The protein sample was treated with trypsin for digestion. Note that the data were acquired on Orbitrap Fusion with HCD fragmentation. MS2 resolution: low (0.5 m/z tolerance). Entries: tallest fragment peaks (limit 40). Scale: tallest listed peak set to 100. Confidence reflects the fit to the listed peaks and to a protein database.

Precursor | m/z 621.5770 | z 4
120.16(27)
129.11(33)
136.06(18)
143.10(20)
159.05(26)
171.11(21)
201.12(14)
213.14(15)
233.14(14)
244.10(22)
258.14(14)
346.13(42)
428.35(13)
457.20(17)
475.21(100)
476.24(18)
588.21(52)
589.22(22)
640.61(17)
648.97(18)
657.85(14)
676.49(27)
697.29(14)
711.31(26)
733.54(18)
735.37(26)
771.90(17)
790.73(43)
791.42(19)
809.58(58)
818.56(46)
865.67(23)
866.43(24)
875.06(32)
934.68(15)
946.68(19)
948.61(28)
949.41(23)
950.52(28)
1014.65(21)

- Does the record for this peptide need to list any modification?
  No, nothing to report.

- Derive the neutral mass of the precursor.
  The m/z less the proton mass (1.00728), all multiplied by 4, is 2482.279 Da.

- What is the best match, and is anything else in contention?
  IGWVKGIDDNWHLTLFIENGR
Probability correct: 99%
Other candidates: nothing close

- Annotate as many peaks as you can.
  120.16 imm(F) | 143.10 a2 | 159.05 imm(W) | 171.11 b2 | 346.13 y3 | 457.20 y4-H2O | 475.21 y4 | 476.24 y4 M+1 | 588.21 y5 | 589.22 y5 M+1 | 711.31 b12^2 | 735.37 y6 | 771.90 y19^3 | 790.73 y20^3 | 809.58 b14-H2O^2 | 818.56 b14^2 | 865.67 y14^2 | 866.43 b15-NH3^2 or b15-H2O^2 | 875.06 b15^2 | 948.61 b16^2 | 950.52 y16^2 | 1014.65 y17^2

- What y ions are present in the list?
  y3, y4, y5, y6, y14, y16, y17, y19 and y20.

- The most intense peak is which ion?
  m/z 475.21 = y4; the last 4 residues (ENGR), charge 1+.

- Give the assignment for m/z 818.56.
  m/z 818.56 is b14^2: the first 14 residues (IGWVKGIDDNWHLT), charge 2+.